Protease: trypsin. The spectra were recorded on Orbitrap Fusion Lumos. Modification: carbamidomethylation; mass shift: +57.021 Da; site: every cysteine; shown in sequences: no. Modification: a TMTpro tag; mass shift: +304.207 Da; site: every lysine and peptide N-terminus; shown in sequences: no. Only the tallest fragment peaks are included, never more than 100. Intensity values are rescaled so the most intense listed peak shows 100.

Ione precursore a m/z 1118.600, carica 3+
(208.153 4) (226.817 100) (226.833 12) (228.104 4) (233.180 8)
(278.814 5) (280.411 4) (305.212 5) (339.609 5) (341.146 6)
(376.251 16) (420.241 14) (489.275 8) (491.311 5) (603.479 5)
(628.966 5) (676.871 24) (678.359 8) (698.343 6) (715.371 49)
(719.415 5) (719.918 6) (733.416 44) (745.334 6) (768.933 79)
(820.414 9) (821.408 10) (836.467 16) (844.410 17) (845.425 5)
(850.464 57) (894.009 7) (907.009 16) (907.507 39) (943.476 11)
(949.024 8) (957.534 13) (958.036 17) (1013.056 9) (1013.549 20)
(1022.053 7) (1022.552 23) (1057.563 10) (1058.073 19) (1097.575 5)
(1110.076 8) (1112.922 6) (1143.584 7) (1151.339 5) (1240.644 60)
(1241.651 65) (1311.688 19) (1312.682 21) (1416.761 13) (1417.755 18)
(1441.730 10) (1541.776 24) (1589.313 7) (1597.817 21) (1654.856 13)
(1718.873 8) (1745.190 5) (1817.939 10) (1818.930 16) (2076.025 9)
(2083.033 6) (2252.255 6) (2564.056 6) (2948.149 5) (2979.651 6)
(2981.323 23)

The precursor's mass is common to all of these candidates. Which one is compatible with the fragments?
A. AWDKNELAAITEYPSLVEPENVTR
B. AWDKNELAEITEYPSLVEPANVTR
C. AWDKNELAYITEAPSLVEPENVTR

Choice C (AWDKNELAYITEAPSLVEPENVTR).

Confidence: firm
Interpreted peaks: {"b8++": 768.933, "y11 isotope": 1241.651, "y11": 1240.644, "b9++": 850.464, "y6": 715.371, "b7++": 733.416, "b6++": 676.871, "y14": 1541.776, "y12 isotope": 1312.682, "b12-NH3++": 1013.549, "b13++ isotope": 1058.073, "y12": 1311.688, "y7": 844.410, "b11++ isotope": 958.036, "y16 isotope": 1818.930, "b1": 376.251, "b10++": 907.009, "y15": 1654.856, "b11++": 957.534, "y8": 943.476, "y16": 1817.939, "b13++": 1057.563, "b12-H2O++": 1013.056, "b11-NH3++": 949.024, "y4": 489.275, "b12++": 1022.053, "y10": 1143.584, "y6-NH3": 698.343, "p-NH3+++": 1112.922, "int(PEN)": 341.146, "tag ion": 305.212, "b14-NH3++": 1097.575}